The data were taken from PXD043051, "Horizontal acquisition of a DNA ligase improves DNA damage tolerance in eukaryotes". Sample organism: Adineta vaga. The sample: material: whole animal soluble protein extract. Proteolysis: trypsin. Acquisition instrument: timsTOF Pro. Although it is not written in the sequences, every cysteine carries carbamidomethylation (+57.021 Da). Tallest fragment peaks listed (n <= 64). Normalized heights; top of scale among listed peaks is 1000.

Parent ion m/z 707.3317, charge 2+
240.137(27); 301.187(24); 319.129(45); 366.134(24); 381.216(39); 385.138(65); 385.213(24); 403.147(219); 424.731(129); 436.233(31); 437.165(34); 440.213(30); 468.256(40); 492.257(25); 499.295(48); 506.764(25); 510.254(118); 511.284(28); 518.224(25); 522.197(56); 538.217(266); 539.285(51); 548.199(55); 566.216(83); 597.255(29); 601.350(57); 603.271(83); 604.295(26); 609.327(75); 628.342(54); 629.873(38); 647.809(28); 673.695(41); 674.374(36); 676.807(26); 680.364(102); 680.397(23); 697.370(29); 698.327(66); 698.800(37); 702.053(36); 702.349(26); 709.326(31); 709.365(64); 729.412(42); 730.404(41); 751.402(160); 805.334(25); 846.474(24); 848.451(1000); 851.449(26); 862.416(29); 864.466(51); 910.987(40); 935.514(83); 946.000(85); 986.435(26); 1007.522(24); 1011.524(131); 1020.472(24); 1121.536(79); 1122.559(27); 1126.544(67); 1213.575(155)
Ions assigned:
240.14 → internal PAA
381.22 → y3
385.14 → b4-H2O
403.15 → b4
424.73 → y8 2+
510.25 → y4
538.22 → a5
539.29 → internal PAAVEA
548.20 → b5-H2O
566.22 → b5
609.33 → y5
680.36 → y6
698.33 → precursor-H2O 2+
751.40 → y7
805.33 → b8
848.45 → y8
1011.52 → y9
1126.54 → y10
1213.58 → y11
Peptide: AESDYPAAVEAYK, probability 99%
Modified residues: none
Chemical formula: C63H92N14O23
Monoisotopic mass: 1412.6460 Da
Intensity explained: 62%
Bond coverage: 9 of 12
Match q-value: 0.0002
Neutral mass: 1412.649 Da
Order taken from the database: A1-E2, A11-K13